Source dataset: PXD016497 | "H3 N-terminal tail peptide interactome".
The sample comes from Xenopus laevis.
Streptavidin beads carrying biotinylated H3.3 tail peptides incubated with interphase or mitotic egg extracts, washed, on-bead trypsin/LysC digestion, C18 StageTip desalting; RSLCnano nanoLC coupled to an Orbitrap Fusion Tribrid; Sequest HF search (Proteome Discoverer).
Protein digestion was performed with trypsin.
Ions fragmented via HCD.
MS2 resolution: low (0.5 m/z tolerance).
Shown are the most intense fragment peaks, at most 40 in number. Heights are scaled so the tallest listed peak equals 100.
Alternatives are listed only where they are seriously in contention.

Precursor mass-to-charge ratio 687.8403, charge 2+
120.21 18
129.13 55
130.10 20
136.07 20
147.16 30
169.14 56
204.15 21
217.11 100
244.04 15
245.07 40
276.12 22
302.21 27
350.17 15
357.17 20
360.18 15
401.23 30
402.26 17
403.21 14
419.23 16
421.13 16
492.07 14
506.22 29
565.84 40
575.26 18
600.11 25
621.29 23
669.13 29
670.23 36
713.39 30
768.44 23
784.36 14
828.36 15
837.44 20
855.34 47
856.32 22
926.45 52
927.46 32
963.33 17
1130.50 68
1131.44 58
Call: LMGFASFDSSKGK
Match probability: 0.99
Not ruled out: none in contention
Monoisotopic mass: 1373.6649 Da
Precursor mass error: +0.8 ppm
Matched intensity: 65%
Cleavages seen: 10 of 12
Neutral mass: 1373.666 Da
Peaks accounted for: 147.16 [y1], 204.15 [y2], 419.23 [y4], 506.22 [y5], 621.29 [y6], 768.44 [y7], 855.34 [y8], 926.45 [y9], 1130.50 [y11], 565.84 [y11++], 245.07 [b2], 302.21 [b3], 129.13 [y1-H2O], 401.23 [y4-H2O], 837.44 [y8-H2O], 217.11 [a2], 421.13 [a4], 120.21 [imm F], 856.32 [y8 isotope], 927.46 [y9 isotope], 1131.44 [y11 isotope]